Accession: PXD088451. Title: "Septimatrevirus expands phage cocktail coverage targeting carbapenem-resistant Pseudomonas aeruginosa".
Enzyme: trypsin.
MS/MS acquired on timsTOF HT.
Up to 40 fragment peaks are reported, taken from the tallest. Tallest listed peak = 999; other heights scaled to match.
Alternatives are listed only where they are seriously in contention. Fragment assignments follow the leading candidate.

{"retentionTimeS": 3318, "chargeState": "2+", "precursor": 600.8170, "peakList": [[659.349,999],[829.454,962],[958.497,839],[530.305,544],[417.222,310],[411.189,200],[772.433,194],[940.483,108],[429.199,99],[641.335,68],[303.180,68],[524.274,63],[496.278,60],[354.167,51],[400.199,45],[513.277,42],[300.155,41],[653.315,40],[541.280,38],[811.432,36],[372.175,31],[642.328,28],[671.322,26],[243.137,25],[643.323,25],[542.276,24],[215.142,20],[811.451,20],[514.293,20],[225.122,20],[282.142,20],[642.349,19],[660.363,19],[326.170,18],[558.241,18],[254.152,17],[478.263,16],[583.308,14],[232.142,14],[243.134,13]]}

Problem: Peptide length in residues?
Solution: It has 11 residues.

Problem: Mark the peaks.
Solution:
215.142,a2
225.122,b2-H2O
232.142,y2
243.134,b2
300.155,int IEG
303.180,y3
354.167,b3-H2O
372.175,b3
400.199,y4-NH3
411.189,b4-H2O
417.222,y4
429.199,b4
513.277,y5-NH3
524.274,b5-H2O
530.305,y5
641.335,y6-H2O
642.328,y6-NH3
653.315,b6-H2O
659.349,y6
671.322,b6
772.433,y7
811.451,y8-H2O
829.454,y8
940.483,y9-H2O
958.497,y9

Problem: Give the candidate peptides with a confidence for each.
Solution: EIEGLELNAGR [almost certain, 99%]

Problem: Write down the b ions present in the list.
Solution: b2, b3, b4 and b6.

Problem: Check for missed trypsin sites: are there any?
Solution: None.

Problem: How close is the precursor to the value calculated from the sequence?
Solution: Theory gives m/z 600.8146; the error is then +4.0 ppm.

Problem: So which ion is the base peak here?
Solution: What appears at m/z 659.349 is y6, namely the last 6 residues (ELNAGR), charge 1+.